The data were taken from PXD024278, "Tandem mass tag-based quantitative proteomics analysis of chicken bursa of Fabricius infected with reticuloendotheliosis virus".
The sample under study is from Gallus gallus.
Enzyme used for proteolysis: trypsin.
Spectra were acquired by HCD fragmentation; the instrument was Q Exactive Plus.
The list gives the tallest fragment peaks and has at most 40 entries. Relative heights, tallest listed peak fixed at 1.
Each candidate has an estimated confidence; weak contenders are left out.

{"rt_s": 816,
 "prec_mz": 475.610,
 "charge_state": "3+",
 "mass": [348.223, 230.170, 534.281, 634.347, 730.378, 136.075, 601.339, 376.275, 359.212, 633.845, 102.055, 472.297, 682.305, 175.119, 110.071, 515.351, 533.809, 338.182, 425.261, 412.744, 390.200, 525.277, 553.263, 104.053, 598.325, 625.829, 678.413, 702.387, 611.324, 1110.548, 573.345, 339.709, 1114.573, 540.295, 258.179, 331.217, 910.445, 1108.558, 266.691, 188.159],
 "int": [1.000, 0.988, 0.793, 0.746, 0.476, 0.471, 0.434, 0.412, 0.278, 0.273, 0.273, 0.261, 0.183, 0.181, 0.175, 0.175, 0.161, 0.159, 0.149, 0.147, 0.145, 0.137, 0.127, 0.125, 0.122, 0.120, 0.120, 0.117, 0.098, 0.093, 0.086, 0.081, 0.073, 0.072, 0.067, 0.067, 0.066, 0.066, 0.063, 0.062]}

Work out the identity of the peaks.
[(348.223, "y3++"), (230.170, "intact tag"), (730.378, "b4"), (136.075, "imm Y"), (601.339, "b3"), (376.275, "y1"), (359.212, "b1"), (102.055, "imm E"), (472.297, "b2"), (515.351, "y2-NH3"), (533.809, "y6++"), (412.744, "y4++"), (525.277, "b6++"), (678.413, "y3-NH3"), (702.387, "a4"), (573.345, "a3"), (339.709, "y3-NH3++"), (258.179, "y2-NH3++"), (331.217, "a1"), (266.691, "y2++")]

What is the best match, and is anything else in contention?
[TMT6plex]-ELEEYRK[TMT6plex]
Probability correct: 90%
Other contenders: [TMT6plex]-EIEEYRK[TMT6plex], 10%